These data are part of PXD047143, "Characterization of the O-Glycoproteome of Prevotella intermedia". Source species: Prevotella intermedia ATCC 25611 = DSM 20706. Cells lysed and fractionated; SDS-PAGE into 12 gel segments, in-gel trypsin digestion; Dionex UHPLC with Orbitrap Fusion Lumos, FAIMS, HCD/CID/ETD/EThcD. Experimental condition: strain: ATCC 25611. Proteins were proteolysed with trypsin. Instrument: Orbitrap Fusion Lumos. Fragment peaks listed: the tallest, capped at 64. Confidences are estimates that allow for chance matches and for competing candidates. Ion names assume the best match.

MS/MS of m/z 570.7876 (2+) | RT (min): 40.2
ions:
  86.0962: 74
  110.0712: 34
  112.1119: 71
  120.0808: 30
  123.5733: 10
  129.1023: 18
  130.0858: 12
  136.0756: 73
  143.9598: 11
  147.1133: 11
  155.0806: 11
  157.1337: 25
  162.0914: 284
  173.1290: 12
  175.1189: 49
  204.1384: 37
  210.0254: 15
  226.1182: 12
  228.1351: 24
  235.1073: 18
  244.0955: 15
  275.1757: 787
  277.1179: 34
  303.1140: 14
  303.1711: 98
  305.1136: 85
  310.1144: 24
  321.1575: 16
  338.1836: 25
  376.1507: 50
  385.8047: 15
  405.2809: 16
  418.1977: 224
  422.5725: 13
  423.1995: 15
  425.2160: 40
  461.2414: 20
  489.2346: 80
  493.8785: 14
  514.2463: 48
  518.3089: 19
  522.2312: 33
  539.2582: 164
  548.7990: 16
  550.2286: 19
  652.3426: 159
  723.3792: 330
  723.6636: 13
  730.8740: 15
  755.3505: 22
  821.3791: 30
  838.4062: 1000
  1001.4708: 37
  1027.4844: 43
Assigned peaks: imm. L/I = 86.0962; a1+ = 112.1119; imm. Y = 136.0756; y1+ = 175.1189; IN internal = 228.1351; a2+ = 275.1757; b2+ = 303.1711; y2-NH3+ = 321.1575; y2+ = 338.1836; b3+ = 418.1977; y3+ = 425.2160; a4+ = 461.2414; b4+ = 489.2346; y4-NH3+ = 522.2312; y4+ = 539.2582; y5+ = 652.3426; y6+ = 723.3792; y7-NH3+ = 821.3791; y7+ = 838.4062; y8+ = 1001.4708
Sequence: [Delta:H(2)C(2)]-LYDAINSYR, probability 70%
Precursor neutral mass: 1139.561 Da